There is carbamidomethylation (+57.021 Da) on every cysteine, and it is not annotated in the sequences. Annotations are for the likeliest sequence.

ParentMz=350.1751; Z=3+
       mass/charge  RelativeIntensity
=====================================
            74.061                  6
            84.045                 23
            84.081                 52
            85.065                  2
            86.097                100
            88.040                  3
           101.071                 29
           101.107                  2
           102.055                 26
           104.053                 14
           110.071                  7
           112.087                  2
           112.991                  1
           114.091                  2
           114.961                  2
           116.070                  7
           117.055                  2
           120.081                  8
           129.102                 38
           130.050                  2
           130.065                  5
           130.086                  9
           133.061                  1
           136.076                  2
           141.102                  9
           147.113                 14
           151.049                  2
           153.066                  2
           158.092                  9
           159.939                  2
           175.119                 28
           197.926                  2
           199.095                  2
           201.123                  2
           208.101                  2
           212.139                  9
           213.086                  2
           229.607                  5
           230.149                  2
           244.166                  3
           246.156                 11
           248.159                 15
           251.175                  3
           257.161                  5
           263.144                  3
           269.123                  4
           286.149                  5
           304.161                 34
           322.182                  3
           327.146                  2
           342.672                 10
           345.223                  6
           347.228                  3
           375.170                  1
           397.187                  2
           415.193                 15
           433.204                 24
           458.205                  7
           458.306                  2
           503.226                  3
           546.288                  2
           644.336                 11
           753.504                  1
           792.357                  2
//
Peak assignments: 175.12 -> y1 +R, 304.16 -> y2 +E, 546.29 -> y4 +EL, 792.36 -> y6 +MD, 257.16 -> b3 +KGA, 503.23 -> b5 +MD, 158.09 -> y1-17, 286.15 -> y2-18, 120.08 -> b3-18^2+, 101.11 -> a1, 84.05 -> imm(E-18), 84.08 -> imm(K-17), 86.10 -> imm(L/I), 88.04 -> imm(D), 102.06 -> imm(E), 104.05 -> imm(M), 112.09 -> imm(R-17)
Best candidate: KGAMDELER
Assignment confidence: moderate
Runners-up: KGAMDLEER (very low)
Neutral mass: 1047.503 Da

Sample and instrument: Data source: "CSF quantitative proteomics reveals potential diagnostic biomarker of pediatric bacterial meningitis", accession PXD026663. Sample: Homo sapiens. Recorded for this sample: material: cerebrospinal fluid. Digestion: trypsin. Acquired on Q Exactive. Fragment peaks have been charge-reduced to 1+ wherever their charge could be determined.